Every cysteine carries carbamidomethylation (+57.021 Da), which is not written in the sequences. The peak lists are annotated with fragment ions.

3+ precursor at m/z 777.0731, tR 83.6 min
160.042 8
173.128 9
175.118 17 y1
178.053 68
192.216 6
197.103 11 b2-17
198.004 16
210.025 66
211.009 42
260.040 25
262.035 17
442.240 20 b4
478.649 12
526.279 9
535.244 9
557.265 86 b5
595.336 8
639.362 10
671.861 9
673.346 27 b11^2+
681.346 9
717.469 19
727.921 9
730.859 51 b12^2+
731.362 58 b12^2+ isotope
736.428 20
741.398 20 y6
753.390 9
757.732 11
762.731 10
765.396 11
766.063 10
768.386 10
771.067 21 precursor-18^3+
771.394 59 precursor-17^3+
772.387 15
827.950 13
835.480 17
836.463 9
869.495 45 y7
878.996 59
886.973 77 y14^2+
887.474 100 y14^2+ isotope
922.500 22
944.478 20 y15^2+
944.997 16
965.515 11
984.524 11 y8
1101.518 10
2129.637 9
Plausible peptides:
- GRIDDLRYQIDDKPNNQIR, probability 0.90
Theoretical neutral mass: 2328.1935 Da; Matched intensity: 50%; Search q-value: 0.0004; Organism: Homo sapiens; Order not shown by the fragments: G1-D4, L6-D11, P14-I18

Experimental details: The study's record names Homo sapiens and Mus musculus. Proteolysis: trypsin. The experiment used Q Exactive as its mass spectrometer.